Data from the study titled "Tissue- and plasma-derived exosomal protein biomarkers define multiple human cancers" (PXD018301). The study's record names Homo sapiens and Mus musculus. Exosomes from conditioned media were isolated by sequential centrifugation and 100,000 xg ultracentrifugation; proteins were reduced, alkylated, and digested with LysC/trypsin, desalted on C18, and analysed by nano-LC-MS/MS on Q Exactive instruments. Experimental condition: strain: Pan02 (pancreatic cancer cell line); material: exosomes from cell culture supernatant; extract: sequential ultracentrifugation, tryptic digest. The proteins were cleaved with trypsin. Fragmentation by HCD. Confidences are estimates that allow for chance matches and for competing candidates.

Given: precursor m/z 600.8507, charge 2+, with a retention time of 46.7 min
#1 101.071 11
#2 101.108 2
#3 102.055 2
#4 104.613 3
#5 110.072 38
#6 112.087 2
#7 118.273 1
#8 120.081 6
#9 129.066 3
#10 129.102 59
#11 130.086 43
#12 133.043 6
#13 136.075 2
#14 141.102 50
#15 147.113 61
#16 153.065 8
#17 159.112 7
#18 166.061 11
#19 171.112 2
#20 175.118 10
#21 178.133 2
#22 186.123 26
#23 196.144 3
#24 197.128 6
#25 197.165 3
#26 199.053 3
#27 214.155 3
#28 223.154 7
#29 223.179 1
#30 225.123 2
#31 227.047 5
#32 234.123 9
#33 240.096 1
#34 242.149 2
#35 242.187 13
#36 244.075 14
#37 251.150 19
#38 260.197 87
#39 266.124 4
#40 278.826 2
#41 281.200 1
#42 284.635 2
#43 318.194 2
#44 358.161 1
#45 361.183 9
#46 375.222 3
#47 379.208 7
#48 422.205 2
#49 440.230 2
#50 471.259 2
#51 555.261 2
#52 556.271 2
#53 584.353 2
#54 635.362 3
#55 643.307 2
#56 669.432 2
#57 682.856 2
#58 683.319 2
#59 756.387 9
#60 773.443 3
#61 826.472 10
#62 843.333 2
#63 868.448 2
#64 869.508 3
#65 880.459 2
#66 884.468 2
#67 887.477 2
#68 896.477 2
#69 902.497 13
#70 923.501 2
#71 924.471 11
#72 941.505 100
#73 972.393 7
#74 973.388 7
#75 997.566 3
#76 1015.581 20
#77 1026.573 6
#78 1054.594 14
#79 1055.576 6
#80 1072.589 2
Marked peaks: 147.11 (y1) | 260.20 (y2) | 375.22 (y3) | 773.44 (y6) | 902.50 (y7) | 1015.58 (y8) | 186.12 (b1) | 584.35 (b4) | 826.47 (b6) | 941.51 (b7) | 471.26 (b7²⁺) | 1054.59 (b8) | 129.10 (y1-H2O) | 130.09 (y1-NH3) | 242.19 (y2-H2O) | 884.47 (y7-H2O) | 997.57 (y8-H2O) | 281.20 (b2-H2O) | 923.50 (b7-H2O) | 924.47 (b7-NH3) | 358.16 (LED internal) | 101.11 (K immonium) | 102.06 (E immonium) | 112.09 (R-NH3 immonium)
Suggested sequence: [Carbamidomethyl]-KLERLEDLK
Match probability: 55%
Next best: K[Carbamidomethyl]LERLEDLK (30%)
Localization is not certain.